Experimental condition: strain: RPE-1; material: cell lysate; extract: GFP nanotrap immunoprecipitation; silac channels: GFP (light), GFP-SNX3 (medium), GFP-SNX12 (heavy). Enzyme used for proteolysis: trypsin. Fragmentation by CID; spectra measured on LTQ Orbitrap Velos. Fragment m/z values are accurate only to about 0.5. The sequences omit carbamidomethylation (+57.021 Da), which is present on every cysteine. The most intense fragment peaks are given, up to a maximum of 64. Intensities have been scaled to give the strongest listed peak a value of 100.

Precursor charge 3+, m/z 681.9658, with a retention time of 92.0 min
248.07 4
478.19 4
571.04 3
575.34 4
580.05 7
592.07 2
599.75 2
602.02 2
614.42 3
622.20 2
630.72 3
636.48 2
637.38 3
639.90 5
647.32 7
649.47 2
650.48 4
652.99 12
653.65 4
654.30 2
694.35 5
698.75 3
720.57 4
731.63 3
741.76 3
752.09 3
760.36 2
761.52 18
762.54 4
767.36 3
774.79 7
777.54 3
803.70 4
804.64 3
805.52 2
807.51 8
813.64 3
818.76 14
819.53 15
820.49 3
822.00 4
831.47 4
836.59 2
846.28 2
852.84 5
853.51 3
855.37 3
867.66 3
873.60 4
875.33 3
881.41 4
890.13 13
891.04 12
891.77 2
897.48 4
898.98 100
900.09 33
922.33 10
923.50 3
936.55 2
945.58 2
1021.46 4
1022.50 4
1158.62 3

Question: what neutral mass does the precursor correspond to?
Take the m/z, subtract 1.00728, multiply what remains by 3, and you get 2042.876 Da.

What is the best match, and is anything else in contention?
SCCDYSLHVDISEWHK[Label:13C(6)15N(2)] - firm, 99%

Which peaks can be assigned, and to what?
b2 (248.07) | y3 (478.19) | y10^2 (636.48) | y15^3 (652.99) | y5 (694.35) | y12^2 (761.52) | y6 (807.51) | y13^2 (818.76) | y14-H2O^2 (890.13) | y14^2 (898.98) | y7 (922.33) | y7 isotope (923.50) | y8 (1021.46) | y9 (1158.62)